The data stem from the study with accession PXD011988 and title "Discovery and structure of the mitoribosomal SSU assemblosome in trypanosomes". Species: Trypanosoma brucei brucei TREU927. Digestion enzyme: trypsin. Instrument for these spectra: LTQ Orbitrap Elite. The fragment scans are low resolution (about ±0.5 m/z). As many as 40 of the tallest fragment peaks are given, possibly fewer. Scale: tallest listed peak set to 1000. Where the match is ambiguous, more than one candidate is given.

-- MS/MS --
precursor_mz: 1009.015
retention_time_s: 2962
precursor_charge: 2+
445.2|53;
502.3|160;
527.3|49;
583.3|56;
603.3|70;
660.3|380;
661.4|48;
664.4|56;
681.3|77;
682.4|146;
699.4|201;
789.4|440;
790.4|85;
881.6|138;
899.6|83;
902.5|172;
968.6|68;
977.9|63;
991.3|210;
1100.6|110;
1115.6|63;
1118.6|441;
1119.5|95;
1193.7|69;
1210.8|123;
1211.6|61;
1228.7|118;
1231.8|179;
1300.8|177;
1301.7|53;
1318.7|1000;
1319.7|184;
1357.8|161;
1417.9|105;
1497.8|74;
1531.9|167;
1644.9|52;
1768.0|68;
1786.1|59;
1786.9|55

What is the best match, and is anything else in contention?
TAAELNVSLDTIEGTGGGVGR
Confidence: very high, 99%
Competing matches: nothing close

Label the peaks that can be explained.
1318.7 (y14), 1118.6 (y12), 789.4 (y9), 660.3 (y8), 699.4 (b7), 1319.7 (y14+i), 1231.8 (y13), 1300.8 (y14-H2O), 902.5 (y10), 1531.9 (y16), 1357.8 (b13), 502.3 (y6), 682.4 (b7-NH3), 881.6 (b9-H2O), 1210.8 (b12-H2O), 1228.7 (b12), 1100.6 (y12-H2O), 1417.9 (y15), 1119.5 (y12+i), 790.4 (y9+i), 899.6 (b9), 681.3 (b7-H2O), 1497.8 (b15-H2O), 603.3 (y7), 1768.0 (b19-H2O), 1115.6 (b11), 1786.1 (b19), 583.3 (b6-NH3), 1786.9 (b19+i), 445.2 (y5), 1644.9 (y17), 661.4 (y8+i)

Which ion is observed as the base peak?
m/z 1318.7 represents y14, namely the last 14 residues (SLDTIEGTGGGVGR), charge 1+.